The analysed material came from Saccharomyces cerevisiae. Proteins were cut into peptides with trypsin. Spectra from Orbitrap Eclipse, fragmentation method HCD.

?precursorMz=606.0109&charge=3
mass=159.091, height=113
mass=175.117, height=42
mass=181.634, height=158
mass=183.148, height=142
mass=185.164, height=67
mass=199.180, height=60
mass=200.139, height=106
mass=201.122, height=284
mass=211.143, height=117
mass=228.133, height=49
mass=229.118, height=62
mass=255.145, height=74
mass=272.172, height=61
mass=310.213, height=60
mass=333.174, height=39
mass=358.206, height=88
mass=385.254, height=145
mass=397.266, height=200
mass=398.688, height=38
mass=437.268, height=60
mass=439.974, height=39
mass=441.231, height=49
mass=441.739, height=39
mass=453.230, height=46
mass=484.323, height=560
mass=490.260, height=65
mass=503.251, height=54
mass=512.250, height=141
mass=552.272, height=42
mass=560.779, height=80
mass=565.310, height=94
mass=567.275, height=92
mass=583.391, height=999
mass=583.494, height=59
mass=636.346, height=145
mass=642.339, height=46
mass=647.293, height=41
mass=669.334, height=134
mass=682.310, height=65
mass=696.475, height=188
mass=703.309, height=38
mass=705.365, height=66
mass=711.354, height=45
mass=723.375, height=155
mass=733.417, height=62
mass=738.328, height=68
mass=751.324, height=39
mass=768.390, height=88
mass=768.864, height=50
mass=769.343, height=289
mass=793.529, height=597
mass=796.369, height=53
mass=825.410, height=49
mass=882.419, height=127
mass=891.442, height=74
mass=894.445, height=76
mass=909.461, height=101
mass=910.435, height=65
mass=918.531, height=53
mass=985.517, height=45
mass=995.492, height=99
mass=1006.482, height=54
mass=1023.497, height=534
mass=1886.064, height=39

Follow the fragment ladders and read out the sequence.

From precursor m/z 606.0109 and charge 3+, the neutral mass comes to 1815.011 Da.

The y-ion series, read from the C-terminus, with a start of 19.018 (water plus a proton):
y1 175.117: +156.099 = R
y2 272.172: +97.055 = P
y3 385.254: +113.082 = L/I
y4 484.323: +99.069 = V
y5 583.391: +99.068 = V
y6 696.475: +113.084 = L/I
y7 793.529: +97.054 = P
Last y ion to MH+: 1022.49 = an open gap

The b series is read from the N-terminus and starts from a proton (1.007):
b2 228.133: +227.126 = possibly A + R, or L/I + N, or Q + V (order not shown)
b ion 565.310: +337.177 = an open gap
b ion 636.346: +71.036 = A
b ion 723.375: +87.029 = S
b ion 909.461: +186.086 = W
b ion 1023.497: +114.036 = N

Result: <227.126><337.177>ASWNPLVVLPR, incomplete where a mass is shown. Leu and Ile weigh the same, so both are written L.

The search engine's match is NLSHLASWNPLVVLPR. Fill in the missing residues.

NL weighs 227.127, for the gap of 227.126.
SHL weighs 337.175, for the gap of 337.177.
Its calculated mass is 1815.016 Da, and the precursor gives 1815.011.

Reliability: secure
Assignments: 159.091 -> imm(W), 175.117 -> y1, 183.148 -> int PL-28, 200.139 -> a2, 201.122 -> int LS, 211.143 -> int PL, 228.133 -> b2, 255.145 -> y2-17, 272.172 -> y2, 310.213 -> int PLV, 385.254 -> y3, 397.266 -> y7^2, 484.323 -> y4, 503.251 -> b9-18^2, 512.250 -> b9^2, 552.272 -> b10-17^2, 560.779 -> b10^2, 565.310 -> b5, 583.391 -> y5, 636.346 -> b6, 696.475 -> y6, 705.365 -> b7-18, 723.375 -> b7, 793.529 -> y7, 891.442 -> b8-18, 909.461 -> b8, 1006.482 -> b9-17, 1023.497 -> b9